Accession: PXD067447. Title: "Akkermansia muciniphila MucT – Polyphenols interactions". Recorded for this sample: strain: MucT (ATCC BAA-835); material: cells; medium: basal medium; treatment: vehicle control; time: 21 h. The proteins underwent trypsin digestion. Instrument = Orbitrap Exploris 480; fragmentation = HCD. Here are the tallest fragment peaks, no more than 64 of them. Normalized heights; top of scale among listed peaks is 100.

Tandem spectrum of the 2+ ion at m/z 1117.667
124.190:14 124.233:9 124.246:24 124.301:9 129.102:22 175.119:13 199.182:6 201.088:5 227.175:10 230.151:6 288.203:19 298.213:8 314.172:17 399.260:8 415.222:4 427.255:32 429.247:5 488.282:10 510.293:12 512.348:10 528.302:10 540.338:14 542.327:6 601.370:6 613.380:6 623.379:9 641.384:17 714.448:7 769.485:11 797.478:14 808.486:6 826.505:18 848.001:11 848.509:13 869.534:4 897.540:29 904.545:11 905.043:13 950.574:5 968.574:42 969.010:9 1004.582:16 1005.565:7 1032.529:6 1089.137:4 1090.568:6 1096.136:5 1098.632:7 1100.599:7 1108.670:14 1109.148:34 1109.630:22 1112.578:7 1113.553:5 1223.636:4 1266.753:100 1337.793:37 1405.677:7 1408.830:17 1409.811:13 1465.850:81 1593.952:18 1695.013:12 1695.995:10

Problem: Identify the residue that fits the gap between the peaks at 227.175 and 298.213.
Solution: The match is alanine (A): gap 71.038, residue mass 71.037.

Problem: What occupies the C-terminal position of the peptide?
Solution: Residue: arginine (R).

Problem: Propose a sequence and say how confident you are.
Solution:
1. LLAELTKGAAPAQAGKLLAELR | 0.99

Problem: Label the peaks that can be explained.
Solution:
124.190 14 ?
124.233 9 ?
124.246 24 ?
124.301 9 ?
129.102 22 ?
175.119 13 y1
199.182 6 a2
201.088 5 int AE
227.175 10 b2
230.151 6 int TK
288.203 19 y2
298.213 8 b3
314.172 17 int LAE
399.260 8 a4
415.222 4 int AELT
427.255 32 b4
429.247 5 ?
488.282 10 y4
510.293 12 ?
512.348 10 a5
528.302 10 ?
540.338 14 b5
542.327 6 ?
601.370 6 y5
613.380 6 ?
623.379 9 b6-H2O
641.384 17 b6
714.448 7 y6
769.485 11 b7
797.478 14 y16^2
808.486 6 b8-H2O
826.505 18 b8
848.001 11 y17^2
848.509 13 y17^2 iso1
869.534 4 ?
897.540 29 b9
904.545 11 y18^2
905.043 13 y18^2 iso1
950.574 5 b10-H2O
968.574 42 b10
969.010 9 ?
1004.582 16 y20^2
1005.565 7 ?
1032.529 6 ?
1089.137 4 ?
1090.568 6 ?
1096.136 5 ?
1098.632 7 ?
1100.599 7 ?
1108.670 14 parent-H2O^2
1109.148 34 parent-NH3^2
1109.630 22 ?
1112.578 7 ?
1113.553 5 ?
1223.636 4 ?
1266.753 100 y12
1337.793 37 y13
1405.677 7 ?
1408.830 17 y14
1409.811 13 ?
1465.850 81 y15
1593.952 18 y16
1695.013 12 ?
1695.995 10 ?

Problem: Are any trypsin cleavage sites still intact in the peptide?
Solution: 2 altogether: after K7 and K16.

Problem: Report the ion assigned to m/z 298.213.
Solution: The peak at m/z 298.213 is the ion b3, which here means the first 3 residues (LLA), charge 1+.

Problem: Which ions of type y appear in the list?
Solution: y1, y2, y4, y5, y6, y12, y13, y14, y15, y16, y17, y18 and y20.